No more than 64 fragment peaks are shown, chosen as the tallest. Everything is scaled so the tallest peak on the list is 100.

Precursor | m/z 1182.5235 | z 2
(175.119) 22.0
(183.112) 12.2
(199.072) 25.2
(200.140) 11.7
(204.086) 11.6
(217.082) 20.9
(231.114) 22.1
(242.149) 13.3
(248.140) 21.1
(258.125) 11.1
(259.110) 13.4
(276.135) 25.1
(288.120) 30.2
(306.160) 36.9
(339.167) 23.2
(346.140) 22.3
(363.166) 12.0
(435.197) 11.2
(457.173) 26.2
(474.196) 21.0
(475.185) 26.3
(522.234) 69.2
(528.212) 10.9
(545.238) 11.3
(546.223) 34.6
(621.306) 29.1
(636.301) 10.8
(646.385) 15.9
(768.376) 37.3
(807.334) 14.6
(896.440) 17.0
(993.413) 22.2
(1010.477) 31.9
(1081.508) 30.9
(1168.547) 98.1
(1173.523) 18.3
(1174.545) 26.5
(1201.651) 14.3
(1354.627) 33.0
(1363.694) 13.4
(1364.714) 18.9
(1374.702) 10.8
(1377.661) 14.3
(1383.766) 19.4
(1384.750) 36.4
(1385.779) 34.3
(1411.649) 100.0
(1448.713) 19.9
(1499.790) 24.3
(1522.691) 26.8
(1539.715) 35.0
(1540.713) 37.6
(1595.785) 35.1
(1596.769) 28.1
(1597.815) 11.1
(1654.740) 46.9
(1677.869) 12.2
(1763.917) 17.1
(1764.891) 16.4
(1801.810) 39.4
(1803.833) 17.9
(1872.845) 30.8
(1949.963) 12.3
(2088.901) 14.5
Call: QFSEAFDQGWSANQFVSEMR
Posterior probability: 99%
Mods: none
Theoretical neutral mass: 2363.0277 Da
Share of listed intensity explained: 67%
Bonds covered: 18 of 19
Neutral mass: 2363.032 Da
Marked peaks:
(175.119) 22.0 = y1
(183.112) 12.2 = ?
(199.072) 25.2 = int SE-H2O
(200.140) 11.7 = ?
(204.086) 11.6 = ?
(217.082) 20.9 = int SE
(231.114) 22.1 = ?
(242.149) 13.3 = ?
(248.140) 21.1 = a2
(258.125) 11.1 = b2-H2O
(259.110) 13.4 = b2-NH3
(276.135) 25.1 = b2
(288.120) 30.2 = int SEA
(306.160) 36.9 = y2
(339.167) 23.2 = ?
(346.140) 22.3 = b3-NH3
(363.166) 12.0 = b3
(435.197) 11.2 = y3
(457.173) 26.2 = ?
(474.196) 21.0 = b4-H2O
(475.185) 26.3 = b4-NH3
(522.234) 69.2 = y4
(528.212) 10.9 = ?
(545.238) 11.3 = b5-H2O
(546.223) 34.6 = b5-NH3
(621.306) 29.1 = y5
(636.301) 10.8 = ?
(646.385) 15.9 = ?
(768.376) 37.3 = y6
(807.334) 14.6 = b7-H2O
(896.440) 17.0 = y7
(993.413) 22.2 = b9-NH3
(1010.477) 31.9 = y8
(1081.508) 30.9 = y9
(1168.547) 98.1 = y10
(1173.523) 18.3 = p-H2O(2+)
(1174.545) 26.5 = ?
(1201.651) 14.3 = ?
(1354.627) 33.0 = y11
(1363.694) 13.4 = ?
(1364.714) 18.9 = ?
(1374.702) 10.8 = ?
(1377.661) 14.3 = ?
(1383.766) 19.4 = ?
(1384.750) 36.4 = ?
(1385.779) 34.3 = ?
(1411.649) 100.0 = y12
(1448.713) 19.9 = ?
(1499.790) 24.3 = ?
(1522.691) 26.8 = y13-NH3
(1539.715) 35.0 = y13
(1540.713) 37.6 = y13 iso1
(1595.785) 35.1 = ?
(1596.769) 28.1 = ?
(1597.815) 11.1 = ?
(1654.740) 46.9 = y14
(1677.869) 12.2 = ?
(1763.917) 17.1 = ?
(1764.891) 16.4 = ?
(1801.810) 39.4 = y15
(1803.833) 17.9 = ?
(1872.845) 30.8 = y16
(1949.963) 12.3 = ?
(2088.901) 14.5 = y18

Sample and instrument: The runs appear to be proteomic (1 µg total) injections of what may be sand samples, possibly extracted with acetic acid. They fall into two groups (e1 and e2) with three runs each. The protease used was trypsin. Fragmentation | HCD.